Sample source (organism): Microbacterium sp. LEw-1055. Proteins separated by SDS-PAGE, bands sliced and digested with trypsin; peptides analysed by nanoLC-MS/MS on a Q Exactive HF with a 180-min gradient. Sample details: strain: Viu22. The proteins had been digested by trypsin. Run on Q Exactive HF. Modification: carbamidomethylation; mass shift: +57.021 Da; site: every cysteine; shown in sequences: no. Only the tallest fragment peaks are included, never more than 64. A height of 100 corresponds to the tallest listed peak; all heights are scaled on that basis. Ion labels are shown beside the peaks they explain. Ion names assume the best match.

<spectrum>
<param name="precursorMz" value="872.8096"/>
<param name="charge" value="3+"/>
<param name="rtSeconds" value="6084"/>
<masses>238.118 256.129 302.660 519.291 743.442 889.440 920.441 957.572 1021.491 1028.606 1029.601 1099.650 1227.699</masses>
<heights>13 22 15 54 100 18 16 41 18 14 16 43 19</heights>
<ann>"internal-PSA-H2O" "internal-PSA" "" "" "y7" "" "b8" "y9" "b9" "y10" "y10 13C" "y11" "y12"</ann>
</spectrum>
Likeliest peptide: SLRDVGYETPSAIQAATIPTLLSGR
Probability correct: 90%
Also possible: n/a
PTMs: none
Elemental formula: C114H190N32O38
Calculated monoisotopic mass: 2615.3919 Da
Precursor mass error: +5.8 ppm
Share of listed intensity explained: 78%
Cleavages seen: 7 of 24
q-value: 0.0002